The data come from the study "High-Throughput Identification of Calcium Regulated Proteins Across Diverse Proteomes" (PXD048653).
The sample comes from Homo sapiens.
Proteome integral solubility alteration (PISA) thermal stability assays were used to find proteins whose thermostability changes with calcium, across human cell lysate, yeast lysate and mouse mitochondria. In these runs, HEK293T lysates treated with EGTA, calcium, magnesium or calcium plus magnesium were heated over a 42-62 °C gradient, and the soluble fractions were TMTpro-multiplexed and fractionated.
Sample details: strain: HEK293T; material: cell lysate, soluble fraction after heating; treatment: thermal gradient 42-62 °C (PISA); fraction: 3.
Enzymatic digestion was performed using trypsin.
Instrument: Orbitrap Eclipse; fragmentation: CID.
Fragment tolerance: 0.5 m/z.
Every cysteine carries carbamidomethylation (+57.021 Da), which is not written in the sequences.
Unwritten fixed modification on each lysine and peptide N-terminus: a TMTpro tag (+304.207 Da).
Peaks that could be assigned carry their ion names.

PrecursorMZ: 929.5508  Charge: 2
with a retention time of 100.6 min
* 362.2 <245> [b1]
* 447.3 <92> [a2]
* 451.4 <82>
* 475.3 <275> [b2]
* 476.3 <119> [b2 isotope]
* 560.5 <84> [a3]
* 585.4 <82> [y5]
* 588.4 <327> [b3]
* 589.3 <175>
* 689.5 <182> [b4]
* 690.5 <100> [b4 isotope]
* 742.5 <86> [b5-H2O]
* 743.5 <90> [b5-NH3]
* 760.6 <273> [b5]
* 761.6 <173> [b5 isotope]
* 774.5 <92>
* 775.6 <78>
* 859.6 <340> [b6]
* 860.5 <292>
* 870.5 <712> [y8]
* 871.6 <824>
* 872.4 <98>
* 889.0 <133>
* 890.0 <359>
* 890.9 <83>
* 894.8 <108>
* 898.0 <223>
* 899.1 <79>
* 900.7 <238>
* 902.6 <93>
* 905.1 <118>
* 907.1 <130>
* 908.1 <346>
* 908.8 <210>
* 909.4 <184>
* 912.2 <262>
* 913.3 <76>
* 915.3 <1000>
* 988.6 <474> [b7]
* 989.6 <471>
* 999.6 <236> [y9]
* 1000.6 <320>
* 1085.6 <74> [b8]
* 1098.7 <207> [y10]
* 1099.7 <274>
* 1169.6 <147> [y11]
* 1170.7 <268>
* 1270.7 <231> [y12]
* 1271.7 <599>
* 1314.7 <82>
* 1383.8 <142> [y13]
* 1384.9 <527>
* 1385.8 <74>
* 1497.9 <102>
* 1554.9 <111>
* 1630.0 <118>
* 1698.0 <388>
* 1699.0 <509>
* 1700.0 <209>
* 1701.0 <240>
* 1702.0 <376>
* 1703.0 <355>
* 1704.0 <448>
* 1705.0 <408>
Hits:
1. GIITAVEPSTPTVLR - confident
Modified residues: only the fixed ones | Elemental formula: C77[13C]7H145N19[15N]2O25 | Protein: Nuclear receptor corepressor 2 (NCOR2, Q9Y618) | Protein positions: 1882-1896 | Observed mass: 1857.087 Da | Order taken from the database: S9-T10, P11-R15